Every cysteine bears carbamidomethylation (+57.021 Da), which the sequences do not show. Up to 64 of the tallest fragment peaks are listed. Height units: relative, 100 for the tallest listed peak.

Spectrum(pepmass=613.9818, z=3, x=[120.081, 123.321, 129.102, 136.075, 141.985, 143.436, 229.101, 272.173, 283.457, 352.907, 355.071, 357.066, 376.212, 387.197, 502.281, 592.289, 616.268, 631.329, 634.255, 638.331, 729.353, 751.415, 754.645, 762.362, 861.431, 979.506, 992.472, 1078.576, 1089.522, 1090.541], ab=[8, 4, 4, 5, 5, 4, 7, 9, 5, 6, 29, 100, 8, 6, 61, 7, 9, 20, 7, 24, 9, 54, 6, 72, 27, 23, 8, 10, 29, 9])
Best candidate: KFAQYLPMVMEPVMR
Reliability: near certain, 99%
Precursor mass error: -0.5 ppm | Share of listed intensity explained: 62% | Cleavages seen: 7 of 14 | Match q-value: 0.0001 | Neutral mass: 1838.924 Da | Order taken from the database: K1-Y5, P12-R15
Peak identities:
mz,ion
120.081,Imm-F
136.075,Imm-Y
229.101,int PM
376.212,b6^2
502.281,y4
631.329,y5
638.331,b5
751.415,b6
762.362,y6
861.431,y7
979.506,b8
992.472,y8
1078.576,b9
1089.522,y9

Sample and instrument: The study covers Spodoptera frugiperda and Trichoplusia ni. The sample: strain: High Five; material: cells; extract: tryptic peptides, high pH reversed-phase prefractionated; method: MaxQuant Andromeda peak list, HCD FTMS. The sample was digested using trypsin. Fragments with a clear isotope pattern were recalculated as singly charged ions.